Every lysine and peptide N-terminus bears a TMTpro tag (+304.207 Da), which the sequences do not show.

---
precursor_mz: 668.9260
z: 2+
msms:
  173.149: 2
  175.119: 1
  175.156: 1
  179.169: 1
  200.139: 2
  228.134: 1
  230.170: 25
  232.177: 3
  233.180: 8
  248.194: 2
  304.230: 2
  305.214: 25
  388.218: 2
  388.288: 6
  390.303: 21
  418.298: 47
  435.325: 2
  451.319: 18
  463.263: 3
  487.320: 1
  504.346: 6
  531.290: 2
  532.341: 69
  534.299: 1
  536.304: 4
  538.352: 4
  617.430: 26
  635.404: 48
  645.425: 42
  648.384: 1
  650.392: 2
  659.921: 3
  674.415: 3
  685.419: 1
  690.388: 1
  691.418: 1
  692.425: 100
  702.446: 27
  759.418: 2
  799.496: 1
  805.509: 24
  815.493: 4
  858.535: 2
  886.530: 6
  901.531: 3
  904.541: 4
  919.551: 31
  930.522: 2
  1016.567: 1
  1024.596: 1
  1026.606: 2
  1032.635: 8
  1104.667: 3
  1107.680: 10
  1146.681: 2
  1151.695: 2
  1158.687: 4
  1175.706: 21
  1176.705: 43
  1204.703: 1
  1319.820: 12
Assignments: int. NI-CO at 200.14 | int. NI at 228.13 | cleaved tag at 305.21 | a1 at 390.30 | b1 at 418.30 | y1 at 451.32 | a2 at 504.35 | b2 at 532.34 | y2 at 538.35 | a3 at 617.43 | y3 at 635.40 | b3 at 645.43 | p-H2O 2+ at 659.92 | y4-H2O at 674.42 | b4-NH3 at 685.42 | y4 at 692.43 | b4 at 702.45 | b5 at 799.50 | y5 at 805.51 | a6 at 858.54 | b6 at 886.53 | y6 at 919.55
Potential peptides: {"LNIGPSK": 0.99}
Molecular formula: C48[13C]14H107N11[15N]4O16 | Theoretical neutral mass: 1335.8371 Da | Mass error: +0.2 ppm | Cleavages seen: 6 of 6 | Taxon: Mus musculus | Residues the ladder does not order: none

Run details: The sample was obtained from Mus musculus. Sample conditions: strain: C57BL/6J; genotype: wild type; mixed in run: ages 6, 15, 24 and 30 months. The peptides result from digestion with trypsin. MS instrument: Orbitrap Fusion Lumos.